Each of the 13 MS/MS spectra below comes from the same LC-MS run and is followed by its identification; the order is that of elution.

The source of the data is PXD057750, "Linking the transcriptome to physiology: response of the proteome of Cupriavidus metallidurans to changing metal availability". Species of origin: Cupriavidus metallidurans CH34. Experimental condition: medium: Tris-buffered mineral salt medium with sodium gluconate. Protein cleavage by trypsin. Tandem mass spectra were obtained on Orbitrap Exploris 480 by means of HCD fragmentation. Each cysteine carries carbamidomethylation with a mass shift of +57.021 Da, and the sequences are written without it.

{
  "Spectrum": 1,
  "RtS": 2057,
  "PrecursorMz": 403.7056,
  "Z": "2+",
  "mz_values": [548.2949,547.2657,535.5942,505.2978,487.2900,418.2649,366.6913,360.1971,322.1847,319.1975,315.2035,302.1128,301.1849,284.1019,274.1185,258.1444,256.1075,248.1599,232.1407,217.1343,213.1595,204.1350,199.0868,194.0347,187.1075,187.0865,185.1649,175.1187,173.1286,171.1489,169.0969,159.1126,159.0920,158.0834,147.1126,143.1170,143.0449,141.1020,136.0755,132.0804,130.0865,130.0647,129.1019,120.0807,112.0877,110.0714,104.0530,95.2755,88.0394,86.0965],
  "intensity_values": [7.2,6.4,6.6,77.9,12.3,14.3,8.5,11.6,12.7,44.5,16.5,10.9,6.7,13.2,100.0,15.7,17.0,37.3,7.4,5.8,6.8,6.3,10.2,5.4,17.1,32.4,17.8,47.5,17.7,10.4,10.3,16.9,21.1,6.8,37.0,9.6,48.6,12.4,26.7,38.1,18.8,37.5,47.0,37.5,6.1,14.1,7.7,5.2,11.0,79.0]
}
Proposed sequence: DWSVATK
Estimated confidence: firm
Other possibilities: -
Peak identities:
147.1126,y1
248.1599,y2
319.1975,y3
418.2649,y4
505.2978,y5
302.1128,b2
129.1019,y1-H2O
130.0865,y1-NH3
301.1849,y3-H2O
487.2900,y5-H2O
284.1019,b2-H2O
88.0394,a1
274.1185,a2
258.1444,internal-SVA
159.0920,immonium W

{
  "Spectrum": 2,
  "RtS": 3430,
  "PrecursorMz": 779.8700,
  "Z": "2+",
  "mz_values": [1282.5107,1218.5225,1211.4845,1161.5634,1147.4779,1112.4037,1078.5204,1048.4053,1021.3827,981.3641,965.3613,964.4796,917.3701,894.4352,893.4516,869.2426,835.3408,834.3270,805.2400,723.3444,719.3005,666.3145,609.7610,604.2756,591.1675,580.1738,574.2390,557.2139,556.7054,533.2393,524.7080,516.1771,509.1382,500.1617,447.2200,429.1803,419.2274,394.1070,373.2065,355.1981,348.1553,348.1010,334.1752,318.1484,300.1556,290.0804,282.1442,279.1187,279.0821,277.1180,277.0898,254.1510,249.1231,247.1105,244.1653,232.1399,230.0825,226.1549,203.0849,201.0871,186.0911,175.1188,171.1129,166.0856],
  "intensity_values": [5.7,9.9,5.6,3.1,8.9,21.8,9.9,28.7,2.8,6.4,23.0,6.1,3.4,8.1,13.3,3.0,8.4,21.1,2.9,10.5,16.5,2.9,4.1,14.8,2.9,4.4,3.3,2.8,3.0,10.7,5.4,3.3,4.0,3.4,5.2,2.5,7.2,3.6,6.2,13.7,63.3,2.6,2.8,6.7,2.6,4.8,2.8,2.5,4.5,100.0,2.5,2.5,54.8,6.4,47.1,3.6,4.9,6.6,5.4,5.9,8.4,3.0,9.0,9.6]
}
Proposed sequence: VAYM(ox)NAGLGAYAEGR
Estimated confidence: good
Other possibilities: -
Peak identities:
175.1188,y1
232.1399,y2
666.3145,y6
723.3444,y7
893.4516,y9
447.2200,y9^2
964.4796,y10
1078.5204,y11
171.1129,b2
334.1752,b3
1161.5634,y12-CH4SO
604.2756,y12-H2O^2
Probably co-isolated: FEAVM(ox)MDDACEPK/2 at m/z 779.81, with y2 244.1653, b2 277.1180, b3 348.1553, y3 373.2065, y4 533.2393, y6 719.3005, y7 834.3270, y8 965.3613, y9 1112.4037, y11 1282.5107

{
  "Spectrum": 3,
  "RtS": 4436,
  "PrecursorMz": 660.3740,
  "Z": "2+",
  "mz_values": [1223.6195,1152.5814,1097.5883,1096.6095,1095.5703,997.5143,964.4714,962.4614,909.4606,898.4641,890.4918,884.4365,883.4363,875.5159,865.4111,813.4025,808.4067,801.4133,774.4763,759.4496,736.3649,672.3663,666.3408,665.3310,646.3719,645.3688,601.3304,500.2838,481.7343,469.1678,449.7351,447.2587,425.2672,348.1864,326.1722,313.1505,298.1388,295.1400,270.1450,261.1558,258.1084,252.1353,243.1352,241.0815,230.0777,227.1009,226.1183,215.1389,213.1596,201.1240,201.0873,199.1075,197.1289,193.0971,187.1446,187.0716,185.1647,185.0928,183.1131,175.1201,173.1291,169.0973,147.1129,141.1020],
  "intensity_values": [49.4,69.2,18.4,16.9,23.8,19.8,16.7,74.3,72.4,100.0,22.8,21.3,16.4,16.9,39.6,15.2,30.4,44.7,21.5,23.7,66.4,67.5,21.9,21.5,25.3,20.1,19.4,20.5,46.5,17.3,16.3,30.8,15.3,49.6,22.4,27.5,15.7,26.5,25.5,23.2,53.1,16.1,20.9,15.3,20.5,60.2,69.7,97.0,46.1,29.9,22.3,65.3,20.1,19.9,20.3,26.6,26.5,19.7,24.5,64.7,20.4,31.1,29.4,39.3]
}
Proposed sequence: EITTTITAQITK
Estimated confidence: good
Other possibilities: -
Peak identities:
147.1129,y1
774.4763,y7
875.5159,y8
243.1352,b2
326.1722,b3-H2O
215.1389,a2

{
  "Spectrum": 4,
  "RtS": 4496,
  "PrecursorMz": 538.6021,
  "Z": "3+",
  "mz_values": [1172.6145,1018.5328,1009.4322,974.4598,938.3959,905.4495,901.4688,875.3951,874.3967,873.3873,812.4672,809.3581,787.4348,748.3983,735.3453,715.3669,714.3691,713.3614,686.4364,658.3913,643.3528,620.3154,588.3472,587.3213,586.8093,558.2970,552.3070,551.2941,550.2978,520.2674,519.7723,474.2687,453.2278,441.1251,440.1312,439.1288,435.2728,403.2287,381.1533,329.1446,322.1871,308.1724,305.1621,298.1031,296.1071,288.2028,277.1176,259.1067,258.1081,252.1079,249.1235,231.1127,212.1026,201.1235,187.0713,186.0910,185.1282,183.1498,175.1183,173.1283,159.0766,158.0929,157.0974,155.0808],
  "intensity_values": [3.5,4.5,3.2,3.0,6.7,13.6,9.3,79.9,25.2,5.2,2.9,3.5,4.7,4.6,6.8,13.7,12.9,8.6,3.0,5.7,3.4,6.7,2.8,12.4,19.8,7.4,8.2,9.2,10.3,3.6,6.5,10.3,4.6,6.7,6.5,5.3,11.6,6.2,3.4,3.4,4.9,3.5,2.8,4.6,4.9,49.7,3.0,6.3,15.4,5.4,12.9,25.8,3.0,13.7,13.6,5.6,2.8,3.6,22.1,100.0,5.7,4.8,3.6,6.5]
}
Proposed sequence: EFEGIHNEALADLR
Estimated confidence: firm
Other possibilities: -
Peak identities:
175.1183,y1
288.2028,y2
403.2287,y3
474.2687,y4
658.3913,y6
787.4348,y7
901.4688,y8
519.7723,y9^2
277.1176,b2
158.0929,y1-NH3
259.1067,b2-H2O
809.3581,b7-H2O
938.3959,b8-H2O
1009.4322,b9-H2O
249.1235,a2
308.1724,internal-GIH
381.1533,internal-HNE
Probably co-isolated: ADAAIGPLGLDKEMGR/3 at m/z 538.62, with b2 187.0713, b3 258.1081, b4 329.1446, y5 620.3154, y6 735.3453, y8 905.4495, y9 1018.5328, y11 1172.6145

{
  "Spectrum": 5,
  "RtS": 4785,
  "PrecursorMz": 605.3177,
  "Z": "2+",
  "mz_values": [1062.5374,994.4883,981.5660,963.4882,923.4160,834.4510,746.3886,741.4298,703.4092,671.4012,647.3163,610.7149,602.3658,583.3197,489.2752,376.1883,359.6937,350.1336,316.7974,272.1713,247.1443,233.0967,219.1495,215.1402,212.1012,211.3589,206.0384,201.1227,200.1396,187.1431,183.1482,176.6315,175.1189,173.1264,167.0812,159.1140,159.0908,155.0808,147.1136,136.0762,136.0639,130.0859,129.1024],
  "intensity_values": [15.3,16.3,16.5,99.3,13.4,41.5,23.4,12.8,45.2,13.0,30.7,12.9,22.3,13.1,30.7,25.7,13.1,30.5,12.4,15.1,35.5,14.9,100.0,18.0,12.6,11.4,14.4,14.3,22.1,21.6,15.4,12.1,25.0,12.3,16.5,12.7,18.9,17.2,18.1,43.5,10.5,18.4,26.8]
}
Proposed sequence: FVEMTIINSR
Estimated confidence: firm
Other possibilities: -
Peak identities:
175.1189,y1
489.2752,y4
602.3658,y5
703.4092,y6
963.4882,y8
247.1443,b2
376.1883,b3
834.4510,b7
219.1495,a2
187.1431,internal-TI-CO
215.1402,internal-TI
233.0967,internal-MT

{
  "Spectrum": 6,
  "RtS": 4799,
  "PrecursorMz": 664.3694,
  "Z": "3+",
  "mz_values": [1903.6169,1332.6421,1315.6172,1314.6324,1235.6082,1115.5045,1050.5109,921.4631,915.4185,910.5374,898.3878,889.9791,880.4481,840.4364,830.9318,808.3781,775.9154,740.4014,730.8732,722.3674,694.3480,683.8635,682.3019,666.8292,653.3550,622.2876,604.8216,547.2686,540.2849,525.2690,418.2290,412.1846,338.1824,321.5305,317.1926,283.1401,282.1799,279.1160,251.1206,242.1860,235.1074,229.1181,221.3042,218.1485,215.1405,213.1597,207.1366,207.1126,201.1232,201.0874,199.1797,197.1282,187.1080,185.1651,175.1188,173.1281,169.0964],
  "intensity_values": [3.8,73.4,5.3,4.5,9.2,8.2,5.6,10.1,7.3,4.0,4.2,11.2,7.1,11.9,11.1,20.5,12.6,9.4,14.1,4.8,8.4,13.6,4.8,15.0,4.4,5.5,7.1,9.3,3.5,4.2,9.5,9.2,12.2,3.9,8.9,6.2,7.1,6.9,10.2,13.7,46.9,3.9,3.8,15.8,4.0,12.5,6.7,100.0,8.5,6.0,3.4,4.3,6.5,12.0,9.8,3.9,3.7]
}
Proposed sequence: VLVEALGTPERPLSPDAAR
Estimated confidence: good
Other possibilities: -
Peak identities:
175.1188,y1
317.1926,y3
604.8216,y11^2
683.8635,y13^2
740.4014,y14^2
775.9154,y15^2
840.4364,y16^2
889.9791,y17^2
213.1597,b2
185.1651,a2
Probably co-isolated: AYVSLKPGQEINFEAEAK/3 at m/z 665.35, with y2 218.1485, b2 235.1074, y4 418.2290, y5 547.2686, y7 808.3781, y8 921.4631, y9 1050.5109, y12 1332.6421

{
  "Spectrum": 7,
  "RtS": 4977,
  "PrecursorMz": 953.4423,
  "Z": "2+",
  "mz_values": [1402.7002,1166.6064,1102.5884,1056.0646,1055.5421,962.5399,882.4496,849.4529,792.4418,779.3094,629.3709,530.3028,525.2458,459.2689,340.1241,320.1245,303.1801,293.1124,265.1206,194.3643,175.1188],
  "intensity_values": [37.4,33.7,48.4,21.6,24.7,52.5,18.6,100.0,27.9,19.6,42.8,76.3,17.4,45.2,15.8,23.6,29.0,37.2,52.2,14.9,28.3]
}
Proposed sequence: EYFGDQGM(ox)LGYVAGVQR
Estimated confidence: firm
Other possibilities: -
Peak identities:
175.1188,y1
303.1801,y2
459.2689,y4
530.3028,y5
629.3709,y6
792.4418,y7
849.4529,y8
962.5399,y9
1166.6064,y11
293.1124,b2
1402.7002,y14-CH4SO
779.3094,b7-H2O
265.1206,a2
320.1245,internal-FGD

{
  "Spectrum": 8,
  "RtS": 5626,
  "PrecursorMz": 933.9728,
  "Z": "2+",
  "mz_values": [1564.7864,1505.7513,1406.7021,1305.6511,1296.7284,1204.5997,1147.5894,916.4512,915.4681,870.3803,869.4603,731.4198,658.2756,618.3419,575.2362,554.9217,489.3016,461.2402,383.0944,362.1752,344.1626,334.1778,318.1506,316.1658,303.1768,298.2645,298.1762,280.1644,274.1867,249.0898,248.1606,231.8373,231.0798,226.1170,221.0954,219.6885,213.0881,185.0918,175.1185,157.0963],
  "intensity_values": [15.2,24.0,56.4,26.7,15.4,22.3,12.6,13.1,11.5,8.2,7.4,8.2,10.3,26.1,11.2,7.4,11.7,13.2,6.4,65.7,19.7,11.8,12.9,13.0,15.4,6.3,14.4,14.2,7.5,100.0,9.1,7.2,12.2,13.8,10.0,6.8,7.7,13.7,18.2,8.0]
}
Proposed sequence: M(ox)TIVTTGSDDVIEQITK
Estimated confidence: firm
Other possibilities: -
Peak identities:
248.1606,y2
489.3016,y4
618.3419,y5
731.4198,y6
1147.5894,y10
1204.5997,y11
1305.6511,y12
1406.7021,y13
1505.7513,y14
249.0898,b2
362.1752,b3
461.2402,b4
185.0918,b2-CH4SO
231.0798,b2-H2O
298.1762,b3-CH4SO
344.1626,b3-H2O
221.0954,a2
334.1778,a3

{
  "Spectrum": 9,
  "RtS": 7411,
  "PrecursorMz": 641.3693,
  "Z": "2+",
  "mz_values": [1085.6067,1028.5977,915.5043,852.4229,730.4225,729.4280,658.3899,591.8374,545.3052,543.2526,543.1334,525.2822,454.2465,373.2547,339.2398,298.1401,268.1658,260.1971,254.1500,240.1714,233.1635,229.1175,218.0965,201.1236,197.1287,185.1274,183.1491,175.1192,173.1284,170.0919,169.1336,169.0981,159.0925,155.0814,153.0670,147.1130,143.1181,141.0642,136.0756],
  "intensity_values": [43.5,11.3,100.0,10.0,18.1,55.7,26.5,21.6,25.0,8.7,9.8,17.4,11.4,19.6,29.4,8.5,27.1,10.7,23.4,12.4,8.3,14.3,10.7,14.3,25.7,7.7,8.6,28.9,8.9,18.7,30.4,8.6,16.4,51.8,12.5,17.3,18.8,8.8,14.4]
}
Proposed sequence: VPGIWAIGDVVR
Estimated confidence: firm
Other possibilities: -
Peak identities:
175.1192,y1
373.2547,y3
545.3052,y5
658.3899,y6
729.4280,y7
915.5043,y8
1028.5977,y9
1085.6067,y10
591.8374,y11^2
197.1287,b2
254.1500,b3
169.1336,a2
155.0814,internal-PG
185.1274,internal-AI
268.1658,internal-PGI
454.2465,internal-PGIW
525.2822,internal-PGIWA
159.0925,immonium W

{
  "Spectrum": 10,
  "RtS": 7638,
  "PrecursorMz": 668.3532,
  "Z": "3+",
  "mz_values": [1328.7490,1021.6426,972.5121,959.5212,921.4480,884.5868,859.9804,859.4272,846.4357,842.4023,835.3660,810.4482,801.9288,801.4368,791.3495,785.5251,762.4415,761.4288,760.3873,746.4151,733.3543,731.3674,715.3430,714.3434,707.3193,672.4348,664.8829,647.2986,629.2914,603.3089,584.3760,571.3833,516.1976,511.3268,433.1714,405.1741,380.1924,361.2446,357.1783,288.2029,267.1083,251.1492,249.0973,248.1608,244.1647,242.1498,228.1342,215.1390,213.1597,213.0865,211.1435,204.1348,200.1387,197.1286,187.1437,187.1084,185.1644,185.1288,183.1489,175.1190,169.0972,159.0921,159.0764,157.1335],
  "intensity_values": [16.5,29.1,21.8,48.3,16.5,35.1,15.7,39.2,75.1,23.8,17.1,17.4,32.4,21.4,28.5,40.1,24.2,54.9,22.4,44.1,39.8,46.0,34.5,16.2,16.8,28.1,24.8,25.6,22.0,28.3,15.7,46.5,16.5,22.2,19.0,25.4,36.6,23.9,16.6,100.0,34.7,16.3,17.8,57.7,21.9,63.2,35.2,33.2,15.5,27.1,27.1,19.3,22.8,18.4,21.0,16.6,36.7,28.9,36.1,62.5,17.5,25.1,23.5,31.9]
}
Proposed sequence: LAGVEIYEGVLQQEADIR
Estimated confidence: firm
Other possibilities: -
Peak identities:
175.1190,y1
288.2029,y2
603.3089,y5
731.3674,y6
859.4272,y7
972.5121,y8
185.1288,b2
242.1498,b3
746.4151,b7
714.3434,y6-NH3
357.1783,y6-H2O^2
842.4023,y7-NH3
157.1335,a2
228.1342,internal-AGV

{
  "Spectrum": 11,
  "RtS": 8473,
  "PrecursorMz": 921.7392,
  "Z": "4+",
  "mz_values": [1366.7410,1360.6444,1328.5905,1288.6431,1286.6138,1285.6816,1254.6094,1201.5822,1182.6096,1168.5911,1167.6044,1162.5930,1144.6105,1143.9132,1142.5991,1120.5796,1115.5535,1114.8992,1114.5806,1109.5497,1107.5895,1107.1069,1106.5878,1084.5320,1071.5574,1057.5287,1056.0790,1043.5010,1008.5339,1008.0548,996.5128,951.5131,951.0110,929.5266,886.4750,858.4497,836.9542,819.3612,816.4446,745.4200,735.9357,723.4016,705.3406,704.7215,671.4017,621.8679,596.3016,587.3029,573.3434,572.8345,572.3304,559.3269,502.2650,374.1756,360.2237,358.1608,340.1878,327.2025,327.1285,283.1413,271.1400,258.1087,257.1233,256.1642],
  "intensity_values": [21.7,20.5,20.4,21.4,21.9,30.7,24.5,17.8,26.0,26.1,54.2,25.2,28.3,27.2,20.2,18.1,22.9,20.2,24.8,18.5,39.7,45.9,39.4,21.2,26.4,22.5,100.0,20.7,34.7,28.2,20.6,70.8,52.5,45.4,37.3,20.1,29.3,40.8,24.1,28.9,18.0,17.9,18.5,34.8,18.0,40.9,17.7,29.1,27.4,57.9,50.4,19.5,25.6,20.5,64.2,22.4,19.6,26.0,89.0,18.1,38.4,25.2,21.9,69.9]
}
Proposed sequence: AIAAQQAGEFKDEITPIEVVERFPDLASGQINVK
Estimated confidence: good
Other possibilities: -
Peak identities:
360.2237,y3
745.4200,y7
816.4446,y8
929.5266,y9
836.9542,y15^2
886.4750,y16^2
951.0110,y17^2
1056.0790,y19^2
1106.5878,y20^2
256.1642,b3
327.2025,b4
1120.5796,b21^2
257.1233,internal-QAG
258.1087,internal-AGE
271.1400,internal-AAQ
340.1878,internal-PIE
358.1608,internal-DEI
951.5131,y17^2+i

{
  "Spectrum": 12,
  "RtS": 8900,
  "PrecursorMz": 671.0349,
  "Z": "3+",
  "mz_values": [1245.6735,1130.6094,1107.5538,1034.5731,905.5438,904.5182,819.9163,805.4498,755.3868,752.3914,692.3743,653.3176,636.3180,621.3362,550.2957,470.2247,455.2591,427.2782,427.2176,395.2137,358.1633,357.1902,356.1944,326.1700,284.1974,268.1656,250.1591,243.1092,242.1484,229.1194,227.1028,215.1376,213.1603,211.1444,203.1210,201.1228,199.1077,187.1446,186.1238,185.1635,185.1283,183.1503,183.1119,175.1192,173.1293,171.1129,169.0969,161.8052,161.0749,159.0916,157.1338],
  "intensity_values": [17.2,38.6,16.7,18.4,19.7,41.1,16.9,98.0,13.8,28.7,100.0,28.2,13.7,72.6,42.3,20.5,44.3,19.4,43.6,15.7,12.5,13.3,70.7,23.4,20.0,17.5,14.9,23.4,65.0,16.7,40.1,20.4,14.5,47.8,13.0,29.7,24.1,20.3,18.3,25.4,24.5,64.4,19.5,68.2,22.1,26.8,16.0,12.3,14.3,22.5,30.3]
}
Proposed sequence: LQNVPLTDPEVLAAFVER
Estimated confidence: firm
Other possibilities: -
Peak identities:
175.1192,y1
550.2957,y4
621.3362,y5
692.3743,y6
805.4498,y7
904.5182,y8
1130.6094,y10
242.1484,b2
356.1944,b3
455.2591,b4
1107.5538,b10
157.1338,internal-LA-CO
183.1503,internal-PL-CO
185.1283,internal-LA
185.1635,internal-VL-CO
187.1446,internal-LT-CO
199.1077,internal-PE-CO
201.1228,internal-EV-CO
211.1444,internal-PL
213.1603,internal-VL
215.1376,internal-LT
227.1028,internal-PE
229.1194,internal-EV
243.1092,internal-QN
284.1974,internal-VLA
326.1700,internal-PEV
427.2176,internal-PLTD

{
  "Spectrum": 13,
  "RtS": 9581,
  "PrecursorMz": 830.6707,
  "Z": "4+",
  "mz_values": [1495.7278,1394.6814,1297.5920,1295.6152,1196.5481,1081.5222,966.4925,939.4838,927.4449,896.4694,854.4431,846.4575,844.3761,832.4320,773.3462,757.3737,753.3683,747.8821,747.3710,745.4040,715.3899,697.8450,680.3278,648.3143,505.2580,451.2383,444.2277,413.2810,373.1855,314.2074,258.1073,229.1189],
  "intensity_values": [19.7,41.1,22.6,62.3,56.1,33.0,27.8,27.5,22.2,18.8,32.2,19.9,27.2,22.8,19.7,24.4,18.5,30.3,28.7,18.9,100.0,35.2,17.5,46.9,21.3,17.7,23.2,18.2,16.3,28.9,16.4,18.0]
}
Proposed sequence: VMAAAEAEALANNWAVTIVVVDDGGHPLAMQR
Estimated confidence: good
Other possibilities: -
Peak identities:
505.2580,y4
715.3899,y6
966.4925,y9
1081.5222,y10
1196.5481,y11
1295.6152,y12
648.3143,y12^2
1394.6814,y13
697.8450,y13^2
747.3710,y14^2
854.4431,y16^2
939.4838,y18^2
373.1855,b4
444.2277,b5
773.3462,b8
844.3761,b9
314.2074,internal-VTI